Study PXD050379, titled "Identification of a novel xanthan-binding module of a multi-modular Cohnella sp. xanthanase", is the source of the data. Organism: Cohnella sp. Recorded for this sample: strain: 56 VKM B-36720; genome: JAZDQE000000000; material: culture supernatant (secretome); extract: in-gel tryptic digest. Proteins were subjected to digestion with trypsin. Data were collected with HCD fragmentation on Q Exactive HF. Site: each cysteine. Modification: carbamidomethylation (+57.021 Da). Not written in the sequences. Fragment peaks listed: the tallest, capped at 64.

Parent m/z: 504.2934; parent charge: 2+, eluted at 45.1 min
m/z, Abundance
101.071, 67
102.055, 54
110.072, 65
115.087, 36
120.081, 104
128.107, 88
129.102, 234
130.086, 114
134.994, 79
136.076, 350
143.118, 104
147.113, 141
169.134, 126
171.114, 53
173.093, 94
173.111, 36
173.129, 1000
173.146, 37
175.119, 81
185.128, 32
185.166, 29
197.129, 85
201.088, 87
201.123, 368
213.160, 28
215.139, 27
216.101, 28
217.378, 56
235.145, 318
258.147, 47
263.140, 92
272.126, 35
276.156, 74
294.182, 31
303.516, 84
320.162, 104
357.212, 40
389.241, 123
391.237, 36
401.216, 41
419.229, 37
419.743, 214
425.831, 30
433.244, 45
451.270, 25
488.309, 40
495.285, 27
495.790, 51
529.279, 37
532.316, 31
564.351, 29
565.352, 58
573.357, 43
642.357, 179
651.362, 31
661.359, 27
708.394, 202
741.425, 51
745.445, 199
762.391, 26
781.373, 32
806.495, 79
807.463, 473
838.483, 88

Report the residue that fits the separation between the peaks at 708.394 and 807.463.
The gap equals 99.069 and corresponds to valine (V), which has a residue mass of 99.068.

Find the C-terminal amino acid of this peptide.
It is lysine (K).

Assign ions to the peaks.
102.055 -> Imm-E, 129.102 -> y1-H2O, 130.086 -> y1-NH3, 136.076 -> Imm-Y, 147.113 -> y1, 173.129 -> a2, 185.166 -> int(VL-CO), 201.123 -> b2, 213.160 -> int(VL), 235.145 -> int(YV-CO), 258.147 -> y2-H2O, 263.140 -> int(YV), 276.156 -> y2, 320.162 -> int(VGY), 357.212 -> b4, 389.241 -> y3, 419.229 -> int(VVGY), 433.244 -> int(GYVL), 488.309 -> y4, 495.285 -> parent-H2O²⁺, 708.394 -> y6, 807.463 -> y7

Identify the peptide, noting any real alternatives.
TVVGYVLEK, 0.99

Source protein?
Phenylalanine--tRNA ligase beta subunit (pheT, A0ABT6TCS7, Cohnella hashimotonis), residues 46 to 54.

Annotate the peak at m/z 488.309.
Identity of m/z 488.309: y4 - the last 4 residues (VLEK), charge 1+.